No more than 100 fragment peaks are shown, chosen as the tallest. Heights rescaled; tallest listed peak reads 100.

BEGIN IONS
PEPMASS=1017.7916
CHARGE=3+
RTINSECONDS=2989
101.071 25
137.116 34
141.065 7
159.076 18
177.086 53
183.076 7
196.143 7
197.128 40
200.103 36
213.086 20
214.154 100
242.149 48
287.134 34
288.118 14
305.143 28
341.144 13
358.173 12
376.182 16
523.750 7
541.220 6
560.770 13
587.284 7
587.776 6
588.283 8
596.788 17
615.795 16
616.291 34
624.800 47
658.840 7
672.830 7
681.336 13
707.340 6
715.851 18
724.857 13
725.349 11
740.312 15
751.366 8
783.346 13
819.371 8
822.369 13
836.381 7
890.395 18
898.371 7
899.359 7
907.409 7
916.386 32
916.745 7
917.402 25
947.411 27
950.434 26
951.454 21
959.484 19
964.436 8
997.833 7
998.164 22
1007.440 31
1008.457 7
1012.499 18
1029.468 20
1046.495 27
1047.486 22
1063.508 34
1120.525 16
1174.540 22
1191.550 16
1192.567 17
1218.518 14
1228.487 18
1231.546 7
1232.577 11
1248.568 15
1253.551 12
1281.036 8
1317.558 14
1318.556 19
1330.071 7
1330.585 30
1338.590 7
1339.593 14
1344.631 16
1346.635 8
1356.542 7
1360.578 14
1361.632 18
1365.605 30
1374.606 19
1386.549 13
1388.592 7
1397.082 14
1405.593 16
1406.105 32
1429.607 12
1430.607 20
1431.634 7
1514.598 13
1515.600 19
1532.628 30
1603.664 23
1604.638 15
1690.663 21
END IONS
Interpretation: QLPGSHSEAGVQGLSAGDDSELGSHC(+57.02)VAQTG
Estimated confidence: 98%
Calculated monoisotopic mass: 3050.3636 Da; Precursor mass error: -3.5 ppm; Bonds covered: 17 of 30; From protein: Amino acid transporter heavy chain SLC3A2 (SLC3A2, P08195); Observed mass: 3050.353 Da; Order not fixed by the main ion series: Q1-L2, P3-S7, G17-D18, D19-E21, G23-V27, T30-G31
Assigned peaks:
101.071  a1
159.076  y2-H2O
177.086  y2
200.103  int. AQ
214.154  a2
242.149  b2
287.134  y3-H2O
288.118  y3-NH3
305.143  y3
358.173  y4-H2O
376.182  y4
523.750  b11-NH3++
587.284  b12-H2O++
587.776  b12-NH3++
588.283  b12-NH3++ isotope
615.795  b13-H2O++
616.291  b13-NH3++
624.800  b13++
672.830  b14-NH3++
681.336  b14++
707.340  b7
715.851  b15-H2O++
724.857  b15++
751.366  b16-H2O++
819.371  b8-NH3
836.381  b8
890.395  b9-NH3
898.371  y9-H2O
899.359  y9-NH3
907.409  b9
916.386  y9
947.411  b10-NH3
964.436  b10
1029.468  y10
1046.495  b11-NH3
1063.508  b11
1174.540  b12-NH3
1191.550  b12
1231.546  b13-NH3
1248.568  b13
1330.071  b27-NH3++
1338.590  b27++
1344.631  b14-NH3
1360.578  y13
1365.605  b28-NH3++
1397.082  y29-NH3++
1405.593  y29++
1406.105  y29++ isotope
1429.607  b29-NH3++
1514.598  y15-H2O
1515.600  y15-NH3
1532.628  y15
1603.664  y16
1690.663  y17

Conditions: The sample comes from Homo sapiens. Sample details: extract: whole proteome; method: triplex SILAC (light/medium/heavy), basic reversed-phase fractionation, Q Exactive; silac mix: light lenalidomide 1 uM, medium lenalidomide 10 uM, heavy DMSO; fraction: 17. Ion dissociation was performed by HCD.